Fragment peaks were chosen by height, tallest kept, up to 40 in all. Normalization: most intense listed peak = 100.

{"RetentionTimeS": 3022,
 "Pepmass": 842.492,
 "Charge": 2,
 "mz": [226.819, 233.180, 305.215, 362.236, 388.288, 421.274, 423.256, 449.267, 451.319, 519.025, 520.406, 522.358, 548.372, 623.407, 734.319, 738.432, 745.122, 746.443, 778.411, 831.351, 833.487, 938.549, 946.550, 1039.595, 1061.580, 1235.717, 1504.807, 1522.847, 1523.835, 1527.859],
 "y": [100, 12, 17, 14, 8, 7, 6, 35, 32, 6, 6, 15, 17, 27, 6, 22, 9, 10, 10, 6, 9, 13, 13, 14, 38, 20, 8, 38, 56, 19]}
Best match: [TMTpro]-GSPVTTVDTAK[TMTpro]
Estimated confidence: firm, 99%
Next best: nothing close
Chemical formula: C61[13C]14H128N14[15N]4O24; Monoisotopic mass: 1682.9700 Da; Observed mass: 1682.969 Da; Residues the ladder does not order: P3-V4, T6-V7
Fragment matches: 451.319 -> y1 +K[TMTpro], 522.358 -> y2 +A, 623.407 -> y3 +T, 738.432 -> y4 +D, 938.549 -> y6 +TV, 1039.595 -> y7 +T, 1235.717 -> y9 +PV, 362.236 -> b1 +[TMTpro]-G, 449.267 -> b2 +S, 746.443 -> b5 +PVT, 946.550 -> b7 +TV, 1061.580 -> b8 +D, 421.274 -> a2, 833.487 -> parent-H2O²⁺, 305.215 -> intact tag

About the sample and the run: Protein cleavage by trypsin. These spectra were measured on Orbitrap Fusion Lumos.